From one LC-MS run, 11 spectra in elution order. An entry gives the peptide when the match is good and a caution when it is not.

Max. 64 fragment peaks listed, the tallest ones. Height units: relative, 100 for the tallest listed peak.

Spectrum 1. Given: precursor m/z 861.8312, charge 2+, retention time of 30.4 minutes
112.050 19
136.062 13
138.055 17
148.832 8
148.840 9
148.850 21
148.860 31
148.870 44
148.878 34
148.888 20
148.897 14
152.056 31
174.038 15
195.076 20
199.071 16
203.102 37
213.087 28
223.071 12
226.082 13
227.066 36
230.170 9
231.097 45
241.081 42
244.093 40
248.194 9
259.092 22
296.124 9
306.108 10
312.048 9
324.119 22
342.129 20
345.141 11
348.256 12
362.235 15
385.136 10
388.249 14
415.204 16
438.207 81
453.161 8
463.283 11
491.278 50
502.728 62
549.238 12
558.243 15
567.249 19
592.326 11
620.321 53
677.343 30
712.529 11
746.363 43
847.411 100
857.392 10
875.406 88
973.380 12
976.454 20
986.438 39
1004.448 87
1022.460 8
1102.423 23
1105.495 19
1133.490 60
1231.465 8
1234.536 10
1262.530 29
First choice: [TMTpro]-GEEGS[Phospho]EEEETEN
Confidence: 99%
Cleavages seen: 7 of 11; Protein match: RNA polymerase-associated protein CTR9 homolog (Ctr9, Q62018); Precursor neutral mass: 1721.648 Da; Termini: one end was not made by the enzyme; Residues whose order the peaks leave open: S5-E6, E9-N12
Fragment matches: y2-H2O (244.093) | y3-H2O (345.141) | b1 (362.235) | a2 (463.283) | b2 (491.278) | a3 (592.326) | b3 (620.321) | b4 (677.343) | b5-H3PO4 (746.363) | b6-H3PO4 (875.406) | b6 (973.380) | b7-H3PO4 (1004.448) | b7 (1102.423) | b8-H3PO4 (1133.490) | b8 (1231.465) | b9-H3PO4 (1262.530)

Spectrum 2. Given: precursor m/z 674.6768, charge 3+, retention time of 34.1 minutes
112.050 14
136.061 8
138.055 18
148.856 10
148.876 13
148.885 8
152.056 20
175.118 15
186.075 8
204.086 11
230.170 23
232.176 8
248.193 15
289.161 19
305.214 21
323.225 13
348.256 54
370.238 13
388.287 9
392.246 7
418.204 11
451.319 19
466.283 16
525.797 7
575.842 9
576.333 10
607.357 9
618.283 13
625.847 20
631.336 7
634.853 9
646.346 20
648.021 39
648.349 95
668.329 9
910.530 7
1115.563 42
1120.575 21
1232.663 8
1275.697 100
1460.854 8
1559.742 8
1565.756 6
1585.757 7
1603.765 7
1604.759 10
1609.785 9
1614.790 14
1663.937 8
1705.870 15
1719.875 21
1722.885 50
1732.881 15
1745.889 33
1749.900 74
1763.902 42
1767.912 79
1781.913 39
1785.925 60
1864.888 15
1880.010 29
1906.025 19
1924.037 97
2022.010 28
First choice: [TMTpro]-SSTS[Phospho]PQK[TMTpro]AEEGGR
Confidence: 50%
Competing matches: [TMTpro]-SS[Phospho]TSPQK[TMTpro]AEEGGR [20%]; other [30%]
Precursor neutral mass: 2021.009 Da
Fragment matches (best match): y1 (175.118) | y3 (289.161) | tag ion (305.214) | b1 (392.246) | y4 (418.204) | y7^2 (525.797) | y6 (618.283) | y9 (1275.697) | parent (2022.010)

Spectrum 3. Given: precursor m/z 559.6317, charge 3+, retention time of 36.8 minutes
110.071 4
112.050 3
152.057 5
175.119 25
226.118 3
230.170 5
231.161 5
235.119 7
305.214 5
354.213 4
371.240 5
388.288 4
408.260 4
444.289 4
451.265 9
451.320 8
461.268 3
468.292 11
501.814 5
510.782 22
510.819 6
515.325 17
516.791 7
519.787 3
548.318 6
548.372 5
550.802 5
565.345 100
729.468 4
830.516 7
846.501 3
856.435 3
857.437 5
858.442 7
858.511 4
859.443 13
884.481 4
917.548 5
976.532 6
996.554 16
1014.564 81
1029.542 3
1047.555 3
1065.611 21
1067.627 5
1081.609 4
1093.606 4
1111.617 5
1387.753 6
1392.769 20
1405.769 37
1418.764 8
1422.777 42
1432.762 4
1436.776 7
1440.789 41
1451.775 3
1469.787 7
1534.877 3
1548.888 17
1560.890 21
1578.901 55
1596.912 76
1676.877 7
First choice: [TMTpro]-RAPQTSS[Phospho]PPPVR
Confidence: 75%
Competing matches: [TMTpro]-RAPQTS[Phospho]SPPPVR [20%]
Protein match: Serine/arginine repetitive matrix protein 1 (Srrm1, Q52KI8); Precursor neutral mass: 1675.873 Da
Fragment matches (best match): y1 (175.119) | b1^2 (231.161) | tag ion (305.214) | y3-NH3 (354.213) | y3 (371.240) | y4-NH3 (451.265) | y4 (468.292) | b2-NH3 (515.325) | y5-NH3 (548.318) | y5 (565.345) | a5 (830.516) | b5 (858.511) | b7-H3PO4 (1014.564) | y10-H3PO4 (1047.555) | b8-H3PO4 (1111.617) | parent (1676.877)

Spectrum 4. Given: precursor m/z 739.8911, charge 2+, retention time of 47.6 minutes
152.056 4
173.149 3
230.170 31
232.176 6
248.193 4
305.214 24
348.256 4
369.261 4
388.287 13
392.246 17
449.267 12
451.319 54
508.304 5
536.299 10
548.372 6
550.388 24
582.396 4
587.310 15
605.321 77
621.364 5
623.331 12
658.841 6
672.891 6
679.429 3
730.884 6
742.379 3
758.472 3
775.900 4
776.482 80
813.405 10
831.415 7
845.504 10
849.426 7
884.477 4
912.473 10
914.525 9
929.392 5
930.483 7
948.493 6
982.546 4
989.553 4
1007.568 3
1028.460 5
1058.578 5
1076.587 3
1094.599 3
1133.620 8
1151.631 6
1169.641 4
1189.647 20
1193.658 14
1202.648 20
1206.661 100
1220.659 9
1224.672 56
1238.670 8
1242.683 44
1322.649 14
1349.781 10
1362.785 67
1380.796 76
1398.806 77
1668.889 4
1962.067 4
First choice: [TMTpro]-GSSS[Phospho]PEVK[TMTpro]
Confidence: 75%
Competing matches: other [25%]
Precursor neutral mass: 1477.768 Da
Fragment matches: tag ion (305.214) | b2 (449.267) | y1 (451.319) | a3 (508.304) | b3 (536.299) | y2 (550.388) | b4-H3PO4 (605.321) | y3 (679.429) | parent-H2O^2 (730.884) | y4-H2O (758.472) | y4 (776.482) | b6-H3PO4 (831.415) | y5-H3PO4 (845.504) | b6 (929.392) | b7-H3PO4 (930.483) | b7 (1028.460)

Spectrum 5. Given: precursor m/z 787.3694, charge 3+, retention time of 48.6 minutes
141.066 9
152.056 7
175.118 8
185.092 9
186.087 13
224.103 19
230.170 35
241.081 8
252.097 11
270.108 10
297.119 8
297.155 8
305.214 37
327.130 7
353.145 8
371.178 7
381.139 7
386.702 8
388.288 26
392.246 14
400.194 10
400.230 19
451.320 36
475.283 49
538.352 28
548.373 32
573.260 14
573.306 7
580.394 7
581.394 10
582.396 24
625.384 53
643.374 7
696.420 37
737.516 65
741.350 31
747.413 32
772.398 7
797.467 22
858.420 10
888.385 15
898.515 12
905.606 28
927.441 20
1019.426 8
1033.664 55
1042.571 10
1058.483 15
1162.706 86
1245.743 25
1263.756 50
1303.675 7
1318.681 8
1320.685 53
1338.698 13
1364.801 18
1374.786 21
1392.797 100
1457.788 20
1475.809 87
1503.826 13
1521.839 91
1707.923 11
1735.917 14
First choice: [TMTpro]-ST[Phospho]PAM[Oxidation]MNGQGSTTASSK[TMTpro]
Confidence: 90%
Cleavages seen: 12 of 16; Protein match: Zinc finger protein AEBP2 (Aebp2, Q9Z248); Precursor neutral mass: 2359.086 Da; Residues whose order the peaks leave open: P3-A4, N7-Q9, G10-S11
Fragment matches: tag ion (305.214) | b1 (392.246) | y1 (451.320) | b2-H3PO4 (475.283) | y2 (538.352) | b2 (573.260) | y3 (625.384) | b4-H3PO4 (643.374) | y4 (696.420) | b4 (741.350) | y5 (797.467) | b5 (888.385) | y6 (898.515) | b6 (1019.426) | y8 (1042.571)

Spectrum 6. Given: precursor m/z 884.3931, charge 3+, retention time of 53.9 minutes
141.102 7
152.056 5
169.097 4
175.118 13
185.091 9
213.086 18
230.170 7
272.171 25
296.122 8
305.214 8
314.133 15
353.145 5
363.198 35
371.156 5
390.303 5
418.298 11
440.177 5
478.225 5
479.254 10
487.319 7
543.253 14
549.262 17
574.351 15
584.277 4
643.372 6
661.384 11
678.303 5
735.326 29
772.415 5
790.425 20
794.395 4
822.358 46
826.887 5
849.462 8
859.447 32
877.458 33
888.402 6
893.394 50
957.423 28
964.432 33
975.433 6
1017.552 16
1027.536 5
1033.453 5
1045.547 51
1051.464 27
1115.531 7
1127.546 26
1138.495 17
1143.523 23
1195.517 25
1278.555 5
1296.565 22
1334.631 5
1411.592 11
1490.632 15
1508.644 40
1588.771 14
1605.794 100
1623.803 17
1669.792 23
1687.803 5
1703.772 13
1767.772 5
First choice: [TMTpro]-LS[Phospho]SSESPAPDTGSSAASGEADTSR
Confidence: 60%
Competing matches: [TMTpro]-LSS[Phospho]SESPAPDTGSSAASGEADTSR [25%]; [TMTpro]-LSSS[Phospho]ESPAPDTGSSAASGEADTSR [10%]
Protein match: Kinesin-like protein KIF21A (Kif21a, Q9QXL2); Precursor neutral mass: 2650.157 Da
Fragment matches (best match): PA-CO internal (141.102) | PA internal (169.097) | y1 (175.118) | SP internal (185.091) | PD internal (213.086) | ESP-H2O internal (296.122) | tag ion (305.214) | ESP internal (314.133) | y3 (363.198) | PDTG internal (371.156) | a1 (390.303) | b1 (418.298) | y4 (478.225) | b2-H3PO4 (487.319) | y5 (549.262) | b3-H3PO4 (574.351) | b4-H3PO4 (661.384) | y6 (678.303) | y7 (735.326) | b5-H3PO4 (790.425) | y8 (822.358) | b6-H3PO4 (877.458) | b5 (888.402) | y9 (893.394) | b6-H2O (957.423) | y10 (964.432) | b6 (975.433) | y11-H2O (1033.453) | b8-H3PO4 (1045.547) | y11 (1051.464) | a8 (1115.531) | y12 (1138.495) | b8 (1143.523) | y13 (1195.517) | y14-H2O (1278.555) | y14 (1296.565) | y15 (1411.592) | y16-H2O (1490.632) | y16 (1508.644)

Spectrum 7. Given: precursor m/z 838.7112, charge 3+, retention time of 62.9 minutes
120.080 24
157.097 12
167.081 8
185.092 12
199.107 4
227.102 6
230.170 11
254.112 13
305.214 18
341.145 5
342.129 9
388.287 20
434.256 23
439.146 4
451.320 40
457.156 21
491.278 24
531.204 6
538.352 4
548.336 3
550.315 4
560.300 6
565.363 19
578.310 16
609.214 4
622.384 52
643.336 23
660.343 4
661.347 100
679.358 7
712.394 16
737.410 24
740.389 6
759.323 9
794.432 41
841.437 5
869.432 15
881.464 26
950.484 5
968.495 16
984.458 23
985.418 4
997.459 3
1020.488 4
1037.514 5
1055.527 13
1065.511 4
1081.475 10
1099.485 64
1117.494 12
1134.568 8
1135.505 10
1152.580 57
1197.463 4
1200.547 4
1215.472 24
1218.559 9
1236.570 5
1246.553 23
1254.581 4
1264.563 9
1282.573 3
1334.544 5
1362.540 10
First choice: [TMTpro]-EGSTPEDDFPSS[Phospho]SGN[Deamidated]GNK[TMTpro]
Confidence: 90%
Cleavages seen: 13 of 17; Protein match: Pre-mRNA-splicing regulator WTAP (Wtap, Q9ER69); Precursor neutral mass: 2513.112 Da; Residues whose order the peaks leave open: P5-D7, P10-S12
Fragment matches: immonium F (120.080) | PS-CO internal (157.097) | PS-H2O internal (167.081) | PS internal (185.092) | TP internal (199.107) | PE internal (227.102) | tag ion (305.214) | PED internal (342.129) | b1 (434.256) | y1 (451.320) | PEDD internal (457.156) | b2 (491.278) | y2-NH3 (548.336) | a3 (550.315) | b3-H2O (560.300) | y2 (565.363) | b3 (578.310) | y3 (622.384) | b4-H2O (661.347) | b4 (679.358) | y4 (737.410) | y5 (794.432) | y6 (881.464) | y7-H3PO4 (950.484) | b7 (1020.488) | y8-H3PO4 (1037.514) | b8-H2O (1117.494) | y9-H3PO4 (1134.568) | b8 (1135.505) | a9 (1254.581) | b9-H2O (1264.563) | b9 (1282.573)

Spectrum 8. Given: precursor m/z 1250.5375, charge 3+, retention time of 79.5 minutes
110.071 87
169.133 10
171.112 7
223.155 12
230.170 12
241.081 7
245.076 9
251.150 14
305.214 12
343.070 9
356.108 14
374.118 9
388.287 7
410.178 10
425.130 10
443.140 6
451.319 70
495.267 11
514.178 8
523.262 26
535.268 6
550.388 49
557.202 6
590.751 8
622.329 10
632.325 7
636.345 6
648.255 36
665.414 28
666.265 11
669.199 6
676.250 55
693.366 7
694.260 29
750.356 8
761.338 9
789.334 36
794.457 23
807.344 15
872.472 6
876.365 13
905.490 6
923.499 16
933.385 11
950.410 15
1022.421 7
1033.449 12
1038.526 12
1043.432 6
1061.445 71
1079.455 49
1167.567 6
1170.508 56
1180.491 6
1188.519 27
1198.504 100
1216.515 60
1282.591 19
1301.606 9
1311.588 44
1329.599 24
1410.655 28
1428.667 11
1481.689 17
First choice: [TMTpro]-NRC[Carbamidomethyl]GDNN[Deamidated]GGC[Carbamidomethyl]THLC[Carbamidomethyl]LPSGQNYTC[Carbamidomethyl]AC[Carbamidomethyl]PTGFR
Confidence: 30%
Competing matches: [TMTpro]-N[Deamidated]RC[Carbamidomethyl]GDNNGGC[Carbamidomethyl]THLC[Carbamidomethyl]LPSGQNYTC[Carbamidomethyl]AC[Carbamidomethyl]PTGFR [15%]; [TMTpro]-PSC[Carbamidomethyl]C[Carbamidomethyl]SPTC[Carbamidomethyl]C[Carbamidomethyl]VPSC[Carbamidomethyl]C[Carbamidomethyl]RPSC[Carbamidomethyl]FQSVC[Carbamidomethyl]C[Carbamidomethyl]K[TMTpro] [15%]; [TMTpro]-NRC[Carbamidomethyl]GDN[Deamidated]NGGC[Carbamidomethyl]THLC[Carbamidomethyl]LPSGQNYTC[Carbamidomethyl]AC[Carbamidomethyl]PTGFR [5%]; other [35%]
Precursor neutral mass: 3748.591 Da
Fragment matches (best match): immonium H (110.071) | tag ion (305.214) | y8-H2O (950.410) | y20^2 (1170.508)

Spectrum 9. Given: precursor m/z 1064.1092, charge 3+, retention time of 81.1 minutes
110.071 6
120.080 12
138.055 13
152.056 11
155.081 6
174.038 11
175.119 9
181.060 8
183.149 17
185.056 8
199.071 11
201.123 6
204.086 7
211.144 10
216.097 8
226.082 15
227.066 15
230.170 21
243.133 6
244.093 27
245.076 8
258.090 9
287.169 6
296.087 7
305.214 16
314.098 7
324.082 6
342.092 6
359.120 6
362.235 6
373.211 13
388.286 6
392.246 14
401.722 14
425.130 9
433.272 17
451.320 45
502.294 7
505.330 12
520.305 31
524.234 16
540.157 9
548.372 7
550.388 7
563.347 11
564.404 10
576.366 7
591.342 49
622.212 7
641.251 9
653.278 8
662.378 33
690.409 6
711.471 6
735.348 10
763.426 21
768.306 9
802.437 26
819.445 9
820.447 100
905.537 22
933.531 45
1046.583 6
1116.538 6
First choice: [TMTpro]-GASAATGIPLES[Phospho]DEDSNDNDNDLENEN
Confidence: 45%
Competing matches: [TMTpro]-GASAATGIPLESDEDS[Phospho]NDNDNDLENEN [45%]
Protein match: Ubiquitin carboxyl-terminal hydrolase 15 (Usp15, Q8R5H1); Precursor neutral mass: 3189.306 Da
Fragment matches (best match): IP-CO internal (183.149) | IP internal (211.144) | LE internal (243.133) | y2-H2O (244.093) | y2-NH3 (245.076) | tag ion (305.214) | y3-NH3 (359.120) | b1 (362.235) | b2 (433.272) | b3-H2O (502.294) | b3 (520.305) | a4 (563.347) | b4 (591.342) | PLES[Phospho]D internal (622.212) | b5 (662.378) | b6 (763.426) | b7-H2O (802.437) | b7 (820.447) | a8 (905.537) | b8 (933.531)

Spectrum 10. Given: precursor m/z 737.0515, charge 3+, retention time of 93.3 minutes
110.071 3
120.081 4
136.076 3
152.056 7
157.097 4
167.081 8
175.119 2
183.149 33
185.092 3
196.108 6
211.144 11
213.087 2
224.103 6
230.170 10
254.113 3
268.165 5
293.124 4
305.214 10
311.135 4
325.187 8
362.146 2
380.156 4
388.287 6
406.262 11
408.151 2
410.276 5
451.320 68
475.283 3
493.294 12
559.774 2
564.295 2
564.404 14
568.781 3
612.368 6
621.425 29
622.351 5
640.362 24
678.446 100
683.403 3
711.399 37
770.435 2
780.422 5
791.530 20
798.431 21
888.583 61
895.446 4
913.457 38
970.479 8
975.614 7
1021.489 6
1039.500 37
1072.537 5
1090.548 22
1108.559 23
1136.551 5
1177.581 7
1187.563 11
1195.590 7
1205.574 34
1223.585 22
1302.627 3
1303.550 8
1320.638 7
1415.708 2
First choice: [TMTpro]-TSFASDGS[Phospho]PSPLGGIK[TMTpro]
Confidence: 99%
Cleavages seen: 14 of 15; Protein match: 5'-3' exoribonuclease 2 (Xrn2, Q9DBR1); Precursor neutral mass: 2208.133 Da; Termini: one end was not made by the enzyme; Residues whose order the peaks leave open: S8-P9
Fragment matches: immonium F (120.081) | PS-CO internal (157.097) | PS-H2O internal (167.081) | PL-CO internal (183.149) | PS internal (185.092) | PL internal (211.144) | PLG internal (268.165) | tag ion (305.214) | PLGG internal (325.187) | b1 (406.262) | y1 (451.320) | b2-H2O (475.283) | b2 (493.294) | y2 (564.404) | a3 (612.368) | y3 (621.425) | b3-H2O (622.351) | b3 (640.362) | y4 (678.446) | a4 (683.403) | b4 (711.399) | a5 (770.435) | b5-H2O (780.422) | y5 (791.530) | b5 (798.431) | y6 (888.583) | b6-H2O (895.446) | b6 (913.457) | b7 (970.479) | y7 (975.614) | b8-H3PO4 (1039.500) | b9-H3PO4 (1136.551) | b10-H3PO4 (1223.585) | b10-H2O (1303.550) | b11-H3PO4 (1320.638)

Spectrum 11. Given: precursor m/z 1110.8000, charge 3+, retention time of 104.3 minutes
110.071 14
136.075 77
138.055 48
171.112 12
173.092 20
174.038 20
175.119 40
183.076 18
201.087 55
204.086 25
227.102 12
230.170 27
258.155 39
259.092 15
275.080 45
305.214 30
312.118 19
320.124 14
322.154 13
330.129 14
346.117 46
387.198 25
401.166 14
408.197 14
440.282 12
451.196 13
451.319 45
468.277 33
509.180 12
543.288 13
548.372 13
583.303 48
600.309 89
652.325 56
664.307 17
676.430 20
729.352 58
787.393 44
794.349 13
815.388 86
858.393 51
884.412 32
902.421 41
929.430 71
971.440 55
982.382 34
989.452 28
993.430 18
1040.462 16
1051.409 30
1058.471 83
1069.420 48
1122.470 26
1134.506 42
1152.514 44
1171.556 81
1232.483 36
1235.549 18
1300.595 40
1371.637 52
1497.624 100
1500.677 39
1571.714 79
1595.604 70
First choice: [TMTpro]-YDS[Phospho]YSSYC[Carbamidomethyl]NAVAEAEIEAEEGGVEM[Oxidation]R selected as M+1
Confidence: 98%
Cleavages seen: 10 of 25; Protein match: Sodium-dependent phosphate transporter 2 (Slc20a2, Q80UP8); Precursor neutral mass: 3329.378 Da (M+1 peak); Residues whose order the peaks leave open: S3-A10, V11-E15, A18-E20, G21-V23
Fragment matches: immonium Y (136.075) | y1 (175.119) | y2-CH4SO (258.155) | tag ion (305.214) | EAE-H2O internal (312.118) | y2 (322.154) | EAE internal (330.129) | C[Carbamidomethyl]NA internal (346.117) | y3-CH4SO (387.198) | AEAE internal (401.166) | a1 (440.282) | y3 (451.196) | b1 (468.277) | YC[Carbamidomethyl]NA internal (509.180) | y5-CH4SO (543.288) | b2 (583.303) | y6-CH4SO (600.309) | b3-H3PO4 (652.325) | y6 (664.307) | y7-CH4SO (729.352) | b4-H3PO4 (815.388) | y8-CH4SO (858.393) | b5-H3PO4 (902.421) | y9-CH4SO (929.430) | b5-H2O (982.382) | b6-H3PO4 (989.452) | y9 (993.430) | y10-CH4SO (1058.471) | b6-H2O (1069.420) | y10 (1122.470) | b7-H3PO4 (1152.514) | y11-CH4SO (1171.556) | b7-H2O (1232.483) | y11 (1235.549) | y12-CH4SO (1300.595) | y13-CH4SO (1371.637) | b10-H3PO4 (1497.624) | y14-CH4SO (1500.677) | y15-CH4SO (1571.714) | b10 (1595.604)

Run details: Sampled organism(s): Mus musculus. Sample conditions: material: chondrocytes; extract: phosphopeptide enriched (Fe-NTA); fraction: 03. The sample was digested using trypsin. Spectra from Orbitrap Fusion Lumos.